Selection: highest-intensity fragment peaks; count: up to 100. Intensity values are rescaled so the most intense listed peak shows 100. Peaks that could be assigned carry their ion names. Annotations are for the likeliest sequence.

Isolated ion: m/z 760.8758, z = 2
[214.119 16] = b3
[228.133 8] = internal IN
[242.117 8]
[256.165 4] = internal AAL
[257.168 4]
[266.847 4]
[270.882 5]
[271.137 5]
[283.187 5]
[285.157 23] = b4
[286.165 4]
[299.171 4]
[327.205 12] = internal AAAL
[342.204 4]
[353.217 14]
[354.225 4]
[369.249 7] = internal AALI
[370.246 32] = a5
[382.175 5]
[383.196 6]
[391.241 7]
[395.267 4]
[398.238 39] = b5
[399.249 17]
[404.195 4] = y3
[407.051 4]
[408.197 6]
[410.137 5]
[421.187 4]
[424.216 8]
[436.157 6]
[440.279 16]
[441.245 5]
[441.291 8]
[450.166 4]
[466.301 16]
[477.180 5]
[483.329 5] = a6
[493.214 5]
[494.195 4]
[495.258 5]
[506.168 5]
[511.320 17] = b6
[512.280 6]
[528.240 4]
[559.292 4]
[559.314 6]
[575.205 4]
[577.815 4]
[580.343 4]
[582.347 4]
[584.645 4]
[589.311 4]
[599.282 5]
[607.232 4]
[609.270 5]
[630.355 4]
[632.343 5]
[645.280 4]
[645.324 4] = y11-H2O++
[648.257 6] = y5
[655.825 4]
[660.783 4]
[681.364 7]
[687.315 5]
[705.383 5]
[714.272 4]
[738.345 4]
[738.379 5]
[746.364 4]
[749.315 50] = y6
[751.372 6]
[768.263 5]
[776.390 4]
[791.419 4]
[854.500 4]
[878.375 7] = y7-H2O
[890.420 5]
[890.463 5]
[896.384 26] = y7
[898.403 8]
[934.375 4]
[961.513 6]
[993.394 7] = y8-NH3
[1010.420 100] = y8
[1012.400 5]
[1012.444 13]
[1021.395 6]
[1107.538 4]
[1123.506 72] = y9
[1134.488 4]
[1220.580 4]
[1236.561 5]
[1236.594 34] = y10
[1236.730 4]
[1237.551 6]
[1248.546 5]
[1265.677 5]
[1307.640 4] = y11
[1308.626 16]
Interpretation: AAAALINFTEDC[+57.0215]PK
Certainty: 0.99
Alternative assignments: none close
Calculated monoisotopic mass: 1519.7341 Da | Precursor mass error: +2.0 ppm | Cleavages seen: 8 of 13 | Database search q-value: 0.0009 | Protein: Importin-5 (IPO5, O00410) | Protein positions: 462-475 | Measured neutral mass: 1519.737 Da | Cleavage: one end was not made by the enzyme | Residues the ladder does not order: E10-D11, C12-K14

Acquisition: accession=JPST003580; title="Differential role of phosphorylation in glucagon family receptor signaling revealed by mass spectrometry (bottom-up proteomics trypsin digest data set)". The sample was taken from Homo sapiens. Cleavage enzyme: trypsin.